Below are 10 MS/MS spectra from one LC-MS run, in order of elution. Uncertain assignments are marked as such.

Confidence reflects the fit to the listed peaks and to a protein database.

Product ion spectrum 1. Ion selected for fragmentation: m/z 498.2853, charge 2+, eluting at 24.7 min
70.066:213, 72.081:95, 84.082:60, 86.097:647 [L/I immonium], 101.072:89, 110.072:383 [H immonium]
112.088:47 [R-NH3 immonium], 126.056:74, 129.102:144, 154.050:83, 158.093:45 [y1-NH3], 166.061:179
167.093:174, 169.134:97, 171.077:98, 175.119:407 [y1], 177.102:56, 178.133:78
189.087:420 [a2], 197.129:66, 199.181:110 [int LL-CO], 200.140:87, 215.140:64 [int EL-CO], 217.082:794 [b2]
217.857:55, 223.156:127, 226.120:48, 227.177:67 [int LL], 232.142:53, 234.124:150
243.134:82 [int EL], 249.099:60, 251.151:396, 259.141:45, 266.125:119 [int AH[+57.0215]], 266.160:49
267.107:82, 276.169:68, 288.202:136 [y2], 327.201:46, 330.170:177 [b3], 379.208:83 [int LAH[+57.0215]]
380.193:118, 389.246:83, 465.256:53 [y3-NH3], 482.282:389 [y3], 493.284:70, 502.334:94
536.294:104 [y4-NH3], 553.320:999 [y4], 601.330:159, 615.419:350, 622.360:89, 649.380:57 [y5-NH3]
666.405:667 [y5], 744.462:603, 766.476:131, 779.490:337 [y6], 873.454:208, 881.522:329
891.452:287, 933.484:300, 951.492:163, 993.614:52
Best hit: SELLAH[+57.0215]LR (90%)
Backbone bonds with an ion: 6 of 7 | Organism: Mus musculus

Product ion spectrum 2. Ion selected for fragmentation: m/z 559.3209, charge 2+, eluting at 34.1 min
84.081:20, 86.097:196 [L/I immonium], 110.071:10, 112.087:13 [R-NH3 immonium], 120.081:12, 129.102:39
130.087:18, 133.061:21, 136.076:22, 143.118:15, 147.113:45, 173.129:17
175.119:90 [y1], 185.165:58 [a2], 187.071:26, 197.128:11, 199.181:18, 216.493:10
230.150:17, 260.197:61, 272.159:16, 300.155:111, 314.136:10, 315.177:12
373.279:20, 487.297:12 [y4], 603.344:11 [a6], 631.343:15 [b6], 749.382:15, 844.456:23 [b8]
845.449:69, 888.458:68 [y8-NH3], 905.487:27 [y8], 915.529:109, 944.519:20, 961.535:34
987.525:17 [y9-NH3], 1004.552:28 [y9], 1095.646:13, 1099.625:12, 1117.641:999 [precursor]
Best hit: IVGPLEVNVR, carrying a sodium ion in place of a proton (+21.982 Da) at an undetermined site (75%)

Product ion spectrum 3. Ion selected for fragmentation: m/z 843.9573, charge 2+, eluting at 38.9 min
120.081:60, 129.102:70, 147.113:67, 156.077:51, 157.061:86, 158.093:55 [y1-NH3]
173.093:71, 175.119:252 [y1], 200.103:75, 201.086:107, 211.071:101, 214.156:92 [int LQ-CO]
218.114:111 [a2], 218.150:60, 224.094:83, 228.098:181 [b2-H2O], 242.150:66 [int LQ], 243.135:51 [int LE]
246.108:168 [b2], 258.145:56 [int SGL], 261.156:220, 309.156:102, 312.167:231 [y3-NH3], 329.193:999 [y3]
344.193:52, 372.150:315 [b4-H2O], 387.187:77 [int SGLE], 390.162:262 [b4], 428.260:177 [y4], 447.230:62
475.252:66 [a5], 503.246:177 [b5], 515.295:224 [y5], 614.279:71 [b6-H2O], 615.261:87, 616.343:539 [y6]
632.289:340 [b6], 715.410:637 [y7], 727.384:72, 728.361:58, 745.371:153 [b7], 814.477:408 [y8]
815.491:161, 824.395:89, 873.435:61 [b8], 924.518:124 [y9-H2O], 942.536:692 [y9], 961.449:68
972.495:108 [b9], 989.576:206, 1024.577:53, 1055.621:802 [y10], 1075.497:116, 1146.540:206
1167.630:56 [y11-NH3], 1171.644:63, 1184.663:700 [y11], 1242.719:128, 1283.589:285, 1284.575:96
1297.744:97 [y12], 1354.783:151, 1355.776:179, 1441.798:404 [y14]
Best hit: [+57.0215]-TSSGLELQVVTSVPGR (45%)

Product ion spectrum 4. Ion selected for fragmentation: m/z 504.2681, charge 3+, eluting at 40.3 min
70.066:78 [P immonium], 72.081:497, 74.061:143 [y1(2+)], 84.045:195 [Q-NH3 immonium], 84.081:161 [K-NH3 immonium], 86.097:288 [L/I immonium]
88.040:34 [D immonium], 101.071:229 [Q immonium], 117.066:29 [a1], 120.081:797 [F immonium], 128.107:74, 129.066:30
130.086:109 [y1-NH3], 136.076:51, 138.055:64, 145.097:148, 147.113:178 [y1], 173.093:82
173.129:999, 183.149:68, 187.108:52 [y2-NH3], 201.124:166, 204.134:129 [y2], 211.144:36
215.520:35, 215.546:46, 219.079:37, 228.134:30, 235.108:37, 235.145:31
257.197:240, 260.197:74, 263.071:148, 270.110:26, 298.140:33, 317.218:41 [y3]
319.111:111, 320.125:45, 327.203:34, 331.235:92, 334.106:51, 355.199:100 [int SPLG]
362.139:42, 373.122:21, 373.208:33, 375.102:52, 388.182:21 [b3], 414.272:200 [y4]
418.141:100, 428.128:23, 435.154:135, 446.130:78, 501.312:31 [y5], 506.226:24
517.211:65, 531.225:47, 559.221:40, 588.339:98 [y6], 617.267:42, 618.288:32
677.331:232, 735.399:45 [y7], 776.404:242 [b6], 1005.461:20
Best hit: [+57.0215]-SKDFQLFSSPLGK (70%)

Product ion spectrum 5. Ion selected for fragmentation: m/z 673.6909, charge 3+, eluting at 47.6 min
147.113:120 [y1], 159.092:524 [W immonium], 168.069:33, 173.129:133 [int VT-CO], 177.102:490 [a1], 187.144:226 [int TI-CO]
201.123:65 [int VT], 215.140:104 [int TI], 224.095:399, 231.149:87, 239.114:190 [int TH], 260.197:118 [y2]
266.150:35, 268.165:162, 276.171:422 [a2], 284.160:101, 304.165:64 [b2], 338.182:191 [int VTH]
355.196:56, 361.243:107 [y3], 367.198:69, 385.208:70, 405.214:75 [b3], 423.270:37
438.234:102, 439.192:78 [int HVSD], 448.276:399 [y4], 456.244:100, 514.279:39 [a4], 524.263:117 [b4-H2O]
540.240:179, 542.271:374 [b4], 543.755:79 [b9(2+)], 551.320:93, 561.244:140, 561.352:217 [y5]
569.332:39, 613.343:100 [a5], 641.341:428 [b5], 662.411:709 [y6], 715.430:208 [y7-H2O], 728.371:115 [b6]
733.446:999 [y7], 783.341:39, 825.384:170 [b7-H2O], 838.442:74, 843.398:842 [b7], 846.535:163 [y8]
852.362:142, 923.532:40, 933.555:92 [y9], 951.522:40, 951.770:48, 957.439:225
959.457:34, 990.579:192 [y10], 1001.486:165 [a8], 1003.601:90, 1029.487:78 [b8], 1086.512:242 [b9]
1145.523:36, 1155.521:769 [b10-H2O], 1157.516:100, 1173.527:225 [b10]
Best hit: [+57.0215]-FVTHVSDWGSLATISTIK (70%)

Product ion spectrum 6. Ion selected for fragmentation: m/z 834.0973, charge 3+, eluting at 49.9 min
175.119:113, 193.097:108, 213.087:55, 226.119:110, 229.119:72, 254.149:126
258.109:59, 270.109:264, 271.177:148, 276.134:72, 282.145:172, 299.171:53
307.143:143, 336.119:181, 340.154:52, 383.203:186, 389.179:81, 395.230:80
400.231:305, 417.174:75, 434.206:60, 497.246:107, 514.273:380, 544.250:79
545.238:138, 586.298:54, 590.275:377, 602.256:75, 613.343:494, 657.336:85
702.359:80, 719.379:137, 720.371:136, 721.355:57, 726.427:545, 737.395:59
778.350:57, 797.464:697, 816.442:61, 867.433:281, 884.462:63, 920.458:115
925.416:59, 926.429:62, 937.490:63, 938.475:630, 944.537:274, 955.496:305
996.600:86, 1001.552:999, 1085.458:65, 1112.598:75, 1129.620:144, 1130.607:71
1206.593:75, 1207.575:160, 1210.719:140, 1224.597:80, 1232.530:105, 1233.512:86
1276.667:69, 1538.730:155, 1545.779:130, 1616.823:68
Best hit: no peptide assigned

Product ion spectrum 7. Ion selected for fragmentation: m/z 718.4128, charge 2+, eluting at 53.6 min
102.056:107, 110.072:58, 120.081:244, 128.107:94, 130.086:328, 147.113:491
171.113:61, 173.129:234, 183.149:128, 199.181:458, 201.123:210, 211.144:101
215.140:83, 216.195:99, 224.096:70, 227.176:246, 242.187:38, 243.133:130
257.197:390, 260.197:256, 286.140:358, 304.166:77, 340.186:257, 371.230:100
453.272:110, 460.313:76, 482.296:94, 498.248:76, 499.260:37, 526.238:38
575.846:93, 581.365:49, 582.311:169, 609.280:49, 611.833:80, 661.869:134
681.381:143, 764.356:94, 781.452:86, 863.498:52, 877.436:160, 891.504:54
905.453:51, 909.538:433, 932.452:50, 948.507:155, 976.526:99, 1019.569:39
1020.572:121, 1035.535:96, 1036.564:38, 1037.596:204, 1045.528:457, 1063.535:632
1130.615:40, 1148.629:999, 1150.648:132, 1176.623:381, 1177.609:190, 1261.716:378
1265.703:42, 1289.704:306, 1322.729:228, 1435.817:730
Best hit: no peptide assigned

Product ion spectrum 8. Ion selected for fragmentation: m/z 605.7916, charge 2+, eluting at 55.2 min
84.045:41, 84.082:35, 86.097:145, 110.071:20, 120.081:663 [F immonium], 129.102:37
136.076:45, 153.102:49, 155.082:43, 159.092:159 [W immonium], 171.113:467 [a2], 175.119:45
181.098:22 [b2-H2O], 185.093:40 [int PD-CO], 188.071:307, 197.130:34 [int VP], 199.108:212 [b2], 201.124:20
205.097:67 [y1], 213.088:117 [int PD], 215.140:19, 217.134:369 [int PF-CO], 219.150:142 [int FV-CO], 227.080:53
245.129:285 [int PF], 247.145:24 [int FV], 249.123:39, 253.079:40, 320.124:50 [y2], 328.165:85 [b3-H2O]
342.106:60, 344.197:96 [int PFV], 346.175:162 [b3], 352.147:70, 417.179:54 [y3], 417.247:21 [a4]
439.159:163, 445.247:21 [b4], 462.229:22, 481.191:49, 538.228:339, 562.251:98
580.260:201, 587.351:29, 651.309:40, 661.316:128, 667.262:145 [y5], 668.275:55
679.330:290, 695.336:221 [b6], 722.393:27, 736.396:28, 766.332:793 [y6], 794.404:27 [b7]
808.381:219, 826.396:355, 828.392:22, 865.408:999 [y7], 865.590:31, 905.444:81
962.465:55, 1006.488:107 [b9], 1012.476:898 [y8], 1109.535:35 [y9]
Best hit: TPFVVEVPDW plus a sodium ion in place of a proton (+21.982 Da), site not determined (90%)
Organism: Mus musculus

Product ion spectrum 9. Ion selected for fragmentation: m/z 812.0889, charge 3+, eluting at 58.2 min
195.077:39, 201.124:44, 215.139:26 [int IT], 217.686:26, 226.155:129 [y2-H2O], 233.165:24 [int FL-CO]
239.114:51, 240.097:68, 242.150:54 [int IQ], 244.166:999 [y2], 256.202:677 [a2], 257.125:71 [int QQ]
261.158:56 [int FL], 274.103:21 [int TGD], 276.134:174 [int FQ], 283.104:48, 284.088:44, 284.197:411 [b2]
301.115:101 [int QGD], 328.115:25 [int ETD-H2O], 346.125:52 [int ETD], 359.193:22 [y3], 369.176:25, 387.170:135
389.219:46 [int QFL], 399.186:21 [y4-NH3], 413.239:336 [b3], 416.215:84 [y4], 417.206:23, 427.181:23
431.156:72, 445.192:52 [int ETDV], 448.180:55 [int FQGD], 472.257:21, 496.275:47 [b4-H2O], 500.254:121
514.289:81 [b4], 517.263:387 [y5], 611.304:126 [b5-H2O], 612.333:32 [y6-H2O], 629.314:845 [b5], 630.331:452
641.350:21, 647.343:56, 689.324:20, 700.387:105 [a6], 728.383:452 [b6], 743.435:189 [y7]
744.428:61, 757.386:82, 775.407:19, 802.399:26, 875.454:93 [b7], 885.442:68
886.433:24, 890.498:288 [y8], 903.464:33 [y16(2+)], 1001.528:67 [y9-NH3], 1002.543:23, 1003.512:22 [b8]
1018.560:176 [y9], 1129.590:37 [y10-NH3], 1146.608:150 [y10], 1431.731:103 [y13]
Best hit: [+57.0215]-ILETDVFQGDIQQFLITGDPK (75%)

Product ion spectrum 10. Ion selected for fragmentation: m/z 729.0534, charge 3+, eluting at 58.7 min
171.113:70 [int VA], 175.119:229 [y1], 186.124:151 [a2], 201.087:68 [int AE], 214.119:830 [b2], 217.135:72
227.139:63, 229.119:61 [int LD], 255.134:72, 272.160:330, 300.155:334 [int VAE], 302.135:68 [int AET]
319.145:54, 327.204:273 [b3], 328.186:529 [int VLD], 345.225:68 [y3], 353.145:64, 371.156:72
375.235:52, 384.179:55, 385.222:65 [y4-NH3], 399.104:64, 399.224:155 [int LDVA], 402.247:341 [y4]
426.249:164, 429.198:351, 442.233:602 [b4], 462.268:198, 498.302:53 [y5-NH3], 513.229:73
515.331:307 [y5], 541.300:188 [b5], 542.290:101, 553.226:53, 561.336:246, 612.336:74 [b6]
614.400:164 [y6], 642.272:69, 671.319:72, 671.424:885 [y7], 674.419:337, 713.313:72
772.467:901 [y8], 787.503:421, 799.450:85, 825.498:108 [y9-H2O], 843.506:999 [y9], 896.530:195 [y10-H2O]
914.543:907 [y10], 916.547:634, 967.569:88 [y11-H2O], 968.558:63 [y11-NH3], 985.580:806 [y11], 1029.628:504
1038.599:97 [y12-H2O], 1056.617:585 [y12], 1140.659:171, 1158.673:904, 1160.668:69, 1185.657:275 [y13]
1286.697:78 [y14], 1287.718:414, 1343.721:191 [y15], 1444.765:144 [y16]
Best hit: [+43.0058]-AVLDVAETGTEAAAATGVIGGIR (80%)

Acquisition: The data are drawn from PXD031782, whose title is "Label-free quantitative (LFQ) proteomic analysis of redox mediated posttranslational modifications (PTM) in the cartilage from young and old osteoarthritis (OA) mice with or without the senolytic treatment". Sample: Mus musculus. Proteolysis was carried out with trypsin. Tandem mass spectra were obtained on Q Exactive HF.